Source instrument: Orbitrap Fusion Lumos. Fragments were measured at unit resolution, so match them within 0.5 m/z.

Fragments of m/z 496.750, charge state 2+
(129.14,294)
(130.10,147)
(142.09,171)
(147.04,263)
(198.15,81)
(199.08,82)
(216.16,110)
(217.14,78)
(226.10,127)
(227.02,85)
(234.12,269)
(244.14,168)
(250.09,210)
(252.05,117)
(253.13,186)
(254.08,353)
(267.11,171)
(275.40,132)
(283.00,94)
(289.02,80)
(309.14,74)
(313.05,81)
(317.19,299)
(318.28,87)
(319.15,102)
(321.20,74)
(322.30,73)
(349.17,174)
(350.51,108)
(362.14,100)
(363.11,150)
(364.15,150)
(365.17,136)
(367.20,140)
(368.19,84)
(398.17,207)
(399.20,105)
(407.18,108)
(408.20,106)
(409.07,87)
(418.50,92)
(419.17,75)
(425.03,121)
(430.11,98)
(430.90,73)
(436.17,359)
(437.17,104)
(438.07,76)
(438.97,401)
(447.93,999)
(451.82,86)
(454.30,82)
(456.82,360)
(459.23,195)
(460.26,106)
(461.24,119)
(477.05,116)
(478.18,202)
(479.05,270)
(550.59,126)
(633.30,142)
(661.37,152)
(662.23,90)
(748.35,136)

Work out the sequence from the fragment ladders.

The 2+ precursor at m/z 496.750 corresponds to a neutral mass of 991.485 Da.

y series, C-terminal end first, starting from the mass of water plus a proton (19.018):
y1 147.04: +128.02 = K/Q
y2 234.12: +87.08 = S
y3 362.14: +128.02 = K/Q
y4 459.23: +97.09 = P
MH+ - last y ion: 533.26 = a stretch that the mass alone does not identify

b ladder from the N-terminus, baseline proton = 1.007:
b2 254.08: +253.07 = possibly P + R
b3 367.20: +113.12 = L/I

b 367.20 plus y 459.23 differs from the neutral mass plus two protons by 167.07 = a stretch that the mass alone does not identify

Putting the steps together: (253.07 Da)L(167.07 Da)P(K/Q)S(K/Q). This is not a full sequence. I and L are not distinguished.

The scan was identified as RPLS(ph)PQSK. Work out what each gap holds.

253.07 = RP (calculated 253.154)
167.07 = S(ph) (calculated 166.998)
The peptide's calculated mass is 991.485 Da.

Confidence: 99%
Annotation:
y1	147.04
y2	234.12
y3	362.14
y4	459.23
y7²⁺	419.17
b2	254.08
b3	367.20
y6-H3PO4²⁺	321.20
b3-H2O	349.17
b4-H3PO4	436.17
b6-H3PO4	661.37
b7-H3PO4	748.35
a2	226.10
a1 or y1-H2O	129.14
precursor-H3PO4²⁺	447.93
b4-H3PO4 13C	437.17